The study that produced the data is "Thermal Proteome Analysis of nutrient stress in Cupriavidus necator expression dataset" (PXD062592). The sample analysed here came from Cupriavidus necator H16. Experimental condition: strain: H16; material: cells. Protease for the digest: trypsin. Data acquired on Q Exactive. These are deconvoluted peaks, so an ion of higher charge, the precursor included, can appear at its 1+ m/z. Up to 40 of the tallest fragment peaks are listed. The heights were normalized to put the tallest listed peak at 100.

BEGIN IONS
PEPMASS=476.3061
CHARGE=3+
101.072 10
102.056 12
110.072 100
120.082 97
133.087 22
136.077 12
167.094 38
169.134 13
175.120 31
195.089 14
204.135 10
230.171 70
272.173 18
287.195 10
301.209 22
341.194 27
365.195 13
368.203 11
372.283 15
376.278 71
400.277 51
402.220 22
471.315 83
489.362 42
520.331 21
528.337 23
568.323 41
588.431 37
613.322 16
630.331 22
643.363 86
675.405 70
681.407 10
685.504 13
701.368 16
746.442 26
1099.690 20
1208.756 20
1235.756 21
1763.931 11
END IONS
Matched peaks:
mz,ion
376.278,y1 +K[TMT6plex]
489.362,y2 +I
588.431,y3 +V
287.195,b1 +[TMT6plex]-G
400.277,b2 +L
528.337,b3 +Q
643.363,b4 +D
372.283,a2
101.072,imm(Q)
230.171,cleaved tag
Top candidate: [TMT6plex]-GLQDPVVIK[TMT6plex] [firm]
Molecular formula: C60[13C]8H117N13[15N]2O17 | Precursor mass error: +0.3 ppm | Explained intensity: 33% | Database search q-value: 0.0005 | Protein: Probable extra-cytoplasmic solute receptor (H16_B0775, Q0K357) | Location: 284-292 | Organism: Cupriavidus necator | Measured neutral mass: 1425.896 Da | Stretches of unproven order: P5-V6